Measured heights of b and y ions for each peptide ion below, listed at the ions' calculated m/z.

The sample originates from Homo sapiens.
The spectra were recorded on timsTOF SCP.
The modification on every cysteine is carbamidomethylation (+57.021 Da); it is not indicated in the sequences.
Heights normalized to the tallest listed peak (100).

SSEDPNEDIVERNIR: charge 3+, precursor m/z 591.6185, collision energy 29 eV
[419.141]=23 (b4)
[450.275]=34 (y7++)
[507.788]=39 (y8++)
[629.331]=32 (y10++)
[677.857]=100 (y11++)
[735.371]=99 (y12++)
[799.868]=29 (b14++)
[799.892]=29 (y13++)
[843.408]=28 (y14++)

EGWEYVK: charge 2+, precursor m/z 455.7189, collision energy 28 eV
[246.181]=100 (y2)
[409.245]=79 (y3)
[502.193]=38 (b4)
[538.287]=62 (y4)
[724.366]=69 (y5)
[781.388]=47 (y6)

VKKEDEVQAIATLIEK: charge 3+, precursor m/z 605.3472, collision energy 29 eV
[276.155]=62 (y2)
[356.266]=22 (b3)
[389.239]=65 (y3)
[394.250]=78 (y7++)
[414.727]=87 (b7++)
[478.756]=88 (b8++)
[485.308]=38 (b4)
[493.798]=45 (y9++)
[502.324]=56 (y4)
[514.275]=96 (b9++)
[570.817]=41 (b10++)
[600.335]=90 (b5)
[603.371]=90 (y5)
[606.335]=59 (b11++)
[607.853]=52 (y11++)
[656.859]=56 (b12++)
[674.408]=87 (y6)
[729.378]=37 (b6)
[769.943]=38 (b14++)
[787.492]=76 (y7)
[793.935]=40 (y14++)
[828.446]=31 (b7)
[857.983]=28 (y15++)
[858.529]=100 (y8)
[986.588]=21 (y9)
[1027.542]=43 (b9)

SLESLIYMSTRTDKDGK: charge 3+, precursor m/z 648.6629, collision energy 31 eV
[651.311]=63 (y11++)
[707.853]=61 (y12++)
[807.911]=100 (y14++)
[872.433]=90 (y15++)
[1007.512]=23 (y9)

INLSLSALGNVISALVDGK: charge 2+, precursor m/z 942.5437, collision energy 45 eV
[228.134]=50 (b2)
[319.161]=80 (y3)
[418.230]=19 (y4)
[428.250]=63 (b4)
[531.314]=81 (y5)
[602.351]=61 (y6)
[628.366]=72 (b6)
[689.383]=41 (y7)
[699.404]=100 (b7)
[802.467]=70 (y8)
[869.509]=42 (b9)
[901.535]=48 (y9)
[1072.600]=30 (y11)

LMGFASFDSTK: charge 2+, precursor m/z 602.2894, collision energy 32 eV
[245.132]=8 (b2)
[248.160]=30 (y2)
[302.153]=26 (b3)
[335.193]=33 (y3)
[449.222]=15 (b4)
[450.219]=33 (y4)
[520.259]=12 (b5)
[597.288]=31 (y5)
[684.320]=38 (y6)
[754.359]=9 (b7)
[755.357]=100 (y7)
[902.425]=24 (y8)
[959.447]=81 (y9)
[1090.487]=19 (y10)

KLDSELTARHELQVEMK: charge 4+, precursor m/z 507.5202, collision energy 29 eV
[278.153]=54 (y2)
[407.196]=89 (y3)
[444.245]=73 (b4)
[506.264]=44 (y4)
[507.258]=52 (y8++)
[507.783]=41 (b9++)
[573.288]=32 (b5)
[576.312]=51 (b10++)
[585.308]=67 (y9++)
[620.827]=89 (y10++)
[634.323]=59 (y5)
[640.833]=47 (b11++)
[671.351]=52 (y11++)
[686.372]=58 (b6)
[697.375]=42 (b12++)
[727.893]=51 (y12++)
[747.407]=34 (y6)
[761.405]=56 (b13++)
[787.420]=54 (b7)
[792.414]=100 (y13++)
[810.939]=36 (b14++)
[835.930]=55 (y14++)
[875.460]=33 (b15++)
[893.444]=50 (y15++)

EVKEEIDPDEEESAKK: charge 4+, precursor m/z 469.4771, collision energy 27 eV
[275.208]=31 (y2)
[346.245]=26 (y3)
[357.213]=35 (b3)
[433.277]=44 (y4)
[468.219]=64 (y8++)
[470.735]=29 (b8++)
[486.256]=54 (b4)
[516.746]=100 (y9++)
[562.320]=52 (y5)
[574.259]=47 (y10++)
[615.298]=42 (b5)
[691.362]=39 (y6)
[820.405]=25 (y7)
[843.409]=15 (b7)
[935.432]=31 (y8)
[1032.484]=43 (y9)
[1055.489]=4 (b9)
[1313.574]=4 (b11)

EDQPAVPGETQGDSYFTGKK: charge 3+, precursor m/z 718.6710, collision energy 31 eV
[245.077]=59 (b2)
[373.135]=59 (b3)
[541.225]=63 (b5)
[616.301]=39 (y11++)
[640.294]=58 (b6)
[709.333]=65 (y13++)
[757.860]=100 (y14++)
[807.394]=39 (y15++)
[830.441]=24 (y7)
[842.912]=53 (y16++)
[891.439]=39 (y17++)

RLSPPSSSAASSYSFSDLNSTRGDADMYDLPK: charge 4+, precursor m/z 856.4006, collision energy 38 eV
[319.685]=62 (b6++)
[357.224]=82 (b3)
[357.250]=83 (y3)
[406.717]=100 (b8++)
[442.235]=59 (b9++)
[454.277]=72 (b4)
[477.754]=71 (b10++)
[521.270]=47 (b11++)
[564.786]=81 (b12++)
[638.362]=40 (b6)
[646.318]=12 (b13++)
[689.833]=5 (b14++)
[725.394]=89 (b7)
[766.380]=33 (y6)
[812.426]=66 (b8)
[848.404]=46 (y15++)
[883.463]=20 (b9)
[905.917]=53 (y16++)
[949.433]=61 (y17++)
[954.500]=33 (b10)
[1022.968]=42 (y18++)
[1066.484]=61 (y19++)
[1191.531]=48 (y21++)
[1235.047]=34 (y22++)
[1236.075]=41 (b24++)

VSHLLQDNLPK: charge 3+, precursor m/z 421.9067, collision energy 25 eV
[244.166]=73 (y2)
[324.167]=82 (b3)
[357.250]=54 (y3)
[437.251]=73 (b4)
[471.293]=33 (y4)
[550.335]=47 (b5)
[582.822]=100 (y10++)
[586.320]=73 (y5)
[678.393]=74 (b6)
[714.378]=43 (y6)
[827.462]=77 (y7)
[907.463]=11 (b8)
[940.546]=56 (y8)

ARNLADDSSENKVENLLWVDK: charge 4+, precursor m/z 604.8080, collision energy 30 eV
[342.188]=62 (b3)
[361.208]=56 (y3)
[422.201]=53 (b8++)
[455.272]=45 (b4)
[526.310]=98 (b5)
[547.287]=47 (y4)
[641.337]=81 (b6)
[651.308]=57 (b12++)
[660.372]=78 (y5)
[679.377]=90 (y11++)
[700.842]=53 (b13++)
[743.899]=44 (y12++)
[756.363]=53 (b7)
[773.456]=84 (y6)
[787.415]=82 (y13++)
[822.385]=82 (b15++)
[843.396]=100 (b8)
[888.444]=91 (y15++)
[930.428]=48 (b9)
[945.958]=60 (y16++)
[1016.541]=58 (y8)
[1173.513]=45 (b11)

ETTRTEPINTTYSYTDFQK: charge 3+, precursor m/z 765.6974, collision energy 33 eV
[275.171]=6 (y2)
[408.198]=34 (b7++)
[422.240]=37 (y3)
[444.709]=100 (y7++)
[464.740]=61 (b8++)
[488.246]=38 (b4)
[521.762]=39 (b9++)
[526.240]=92 (y8++)
[537.267]=38 (y4)
[572.286]=52 (b10++)
[576.764]=55 (y9++)
[622.810]=51 (b11++)
[627.288]=62 (y10++)
[638.314]=39 (y5)
[684.309]=49 (y11++)
[718.337]=57 (b6)
[789.378]=47 (y13++)
[801.378]=46 (y6)
[815.389]=37 (b7)
[888.410]=47 (y7)
[928.473]=61 (b8)
[1032.997]=46 (y17++)
[1042.516]=61 (b9)
[1051.473]=32 (y8)
[1074.990]=53 (b18++)
[1143.564]=5 (b10)
[1152.521]=24 (y9)